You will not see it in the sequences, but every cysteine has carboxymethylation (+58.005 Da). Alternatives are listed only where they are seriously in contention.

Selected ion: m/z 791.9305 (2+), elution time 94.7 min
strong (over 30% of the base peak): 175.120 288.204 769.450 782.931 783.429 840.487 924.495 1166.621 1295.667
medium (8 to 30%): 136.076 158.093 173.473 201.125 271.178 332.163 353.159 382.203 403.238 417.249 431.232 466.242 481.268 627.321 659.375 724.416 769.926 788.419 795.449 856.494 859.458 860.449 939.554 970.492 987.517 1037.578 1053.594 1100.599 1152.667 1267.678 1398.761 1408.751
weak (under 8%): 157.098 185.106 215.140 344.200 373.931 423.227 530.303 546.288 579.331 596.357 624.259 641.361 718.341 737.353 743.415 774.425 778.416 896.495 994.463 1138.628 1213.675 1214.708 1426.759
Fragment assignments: y1+ = 175.120 | y2+ = 288.204 | y3+ = 417.249 | y4+ = 546.288 | y5+ = 659.375 | y6+ = 788.419 | y7+ = 859.458 | y8+ = 987.517 | y9+ = 1100.599 | y10+ = 1213.675 | y12+ = 1398.761 | b1+ = 185.106 | b5+ = 596.357 | b6+ = 724.416 | b7+ = 795.449 | b8+ = 924.495 | b9+ = 1037.578 | b10+ = 1166.621 | b11+ = 1295.667 | b12+ = 1408.751 | y1-NH3+ = 158.093 | y2-NH3+ = 271.178 | y5-H2O+ = 641.361 | y8-NH3+ = 970.492 | b3-NH3+ = 353.159 | b4-NH3+ = 466.242 | b5-NH3+ = 579.331 | a8+ = 896.495 | a10+ = 1138.628 | a11+ = 1267.678 | prec-H2O++ = 782.931 | prec-NH3++ = 783.429
Match: [Formyl]-RANLLQAEIEELR
Match confidence: 0.85
Mods: formylation on the N-terminus
Molecular formula: C67H115N21O23
Intensity explained: 64%
Neutral mass: 1581.846 Da
Residues the ladder does not order: A2-N3

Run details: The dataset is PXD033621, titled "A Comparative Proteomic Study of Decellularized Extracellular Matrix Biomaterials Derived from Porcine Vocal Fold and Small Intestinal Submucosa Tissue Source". The sample comes from Sus scrofa. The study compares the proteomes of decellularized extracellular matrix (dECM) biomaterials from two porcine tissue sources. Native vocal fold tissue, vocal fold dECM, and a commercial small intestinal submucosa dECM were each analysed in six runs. Sample details: material: vocal fold; treatment: decellularized. The proteins were cleaved with trypsin. Spectra were acquired on Orbitrap Fusion.